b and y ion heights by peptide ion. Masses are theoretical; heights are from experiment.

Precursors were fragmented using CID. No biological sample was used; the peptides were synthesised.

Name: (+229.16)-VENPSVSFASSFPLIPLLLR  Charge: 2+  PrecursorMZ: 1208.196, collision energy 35
BEGIN PEAKS
401.287;3 = y3+
458.281;29 = b2+
514.371;7 = y4+
572.324;50 = b3+
584.876;2 = y10++
611.424;79 = y5+
628.392;100 = y11++
663.911;1 = y12++
669.377;14 = b4+
724.508;9 = y6+
737.445;1 = y13++
756.409;30 = b5+
780.961;12 = y14++
830.495;12 = y15++
837.592;17 = y7+
855.477;42 = b6+
874.011;6 = y16++
922.538;12 = y17++
934.645;66 = y8+
942.509;22 = b7+
979.559;10 = y18++
1044.080;5 = y19++
1081.713;33 = y9+
1089.578;19 = b8+
1160.615;40 = b9+
1168.745;22 = y10+
1247.647;10 = b10+
1255.777;34 = y11+
1326.814;36 = y12+
1334.679;17 = b11+
1473.883;24 = y13+
1481.747;28 = b12+
1560.915;79 = y14+
1578.800;2 = b13+
1659.983;12 = y15+
1691.884;15 = b14+
1747.015;7 = y16+
1804.968;36 = b15+
1844.068;65 = y17+
1958.111;21 = y18+
END PEAKS

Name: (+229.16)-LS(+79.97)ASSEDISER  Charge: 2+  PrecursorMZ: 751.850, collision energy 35
BEGIN PEAKS
304.162;2 = y2+
343.254;11 = b1+
374.677;4 = y6++
391.194;7 = y3+
504.278;100 = y4+
510.253;8 = b2+
580.727;3 = y10++
581.290;8 = b3+
619.305;24 = y5+
668.322;5 = b4+
835.379;16 = y7+
884.396;4 = b6+
922.411;27 = y8+
993.448;52 = y9+
999.423;41 = b7+
1112.507;10 = b8+
1160.447;3 = y10+
1199.539;2 = b9+
1328.582;9 = b10+
END PEAKS

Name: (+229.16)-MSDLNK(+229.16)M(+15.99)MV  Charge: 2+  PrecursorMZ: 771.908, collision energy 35
BEGIN PEAKS
361.211;12 = b1+
448.243;6 = b2+
563.270;100 = b3+
574.331;31 = b6++
647.849;38 = b7++
676.354;12 = b4+
713.369;69 = b8++
753.420;56 = y4+
790.397;6 = b5+
980.547;56 = y6+
1182.606;12 = y8+
END PEAKS

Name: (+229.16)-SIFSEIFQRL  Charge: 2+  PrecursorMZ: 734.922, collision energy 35
BEGIN PEAKS
403.232;5 = y6++
416.262;3 = y3+
577.355;27 = b3+
664.387;16 = b4+
669.374;100 = b9++
676.414;43 = y5+
793.429;86 = b5+
805.457;11 = y6+
892.489;27 = y7+
906.513;65 = b6+
1039.557;51 = y8+
1053.582;30 = b7+
1152.641;27 = y9+
1181.640;16 = b8+
END PEAKS

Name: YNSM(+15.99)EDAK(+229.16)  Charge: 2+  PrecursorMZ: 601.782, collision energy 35
BEGIN PEAKS
278.114;23 = b2+
346.195;4 = y4++
365.146;12 = b3+
376.276;100 = y1+
419.713;10 = y5++
447.313;77 = y2+
463.229;72 = y6++
512.181;23 = b4+
520.250;35 = y7++
562.340;100 = y3+
641.224;14 = b5+
691.382;91 = y4+
756.250;31 = b6+
827.288;20 = b7+
838.418;32 = y5+
925.450;67 = y6+
END PEAKS

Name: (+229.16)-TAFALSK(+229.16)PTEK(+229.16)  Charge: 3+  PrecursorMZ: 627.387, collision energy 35
BEGIN PEAKS
188.642;2 = y1++
303.687;4 = y3++
331.218;11 = b1+
376.276;20 = y1+
402.255;13 = b2+
505.318;8 = y2+
530.842;21 = y5++
549.323;23 = b3+
574.358;33 = y6++
589.371;73 = b7++
606.366;10 = y3+
620.361;5 = b4+
630.900;18 = y7++
637.897;2 = b8++
666.419;17 = y8++
688.421;6 = b9++
703.419;100 = y4+
733.445;17 = b5+
739.953;24 = y9++
752.942;16 = b10++
775.471;28 = y10++
820.477;10 = b6+
1060.677;3 = y5+
1147.709;4 = y6+
1177.734;4 = b7+
1260.793;1 = y7+
END PEAKS

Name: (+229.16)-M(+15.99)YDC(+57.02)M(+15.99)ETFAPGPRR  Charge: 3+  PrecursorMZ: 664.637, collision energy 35
BEGIN PEAKS
291.677;33 = y5++
451.254;100 = y8++
582.347;67 = y5+
655.296;67 = b3+
669.308;100 = y11++
909.397;33 = b13++
END PEAKS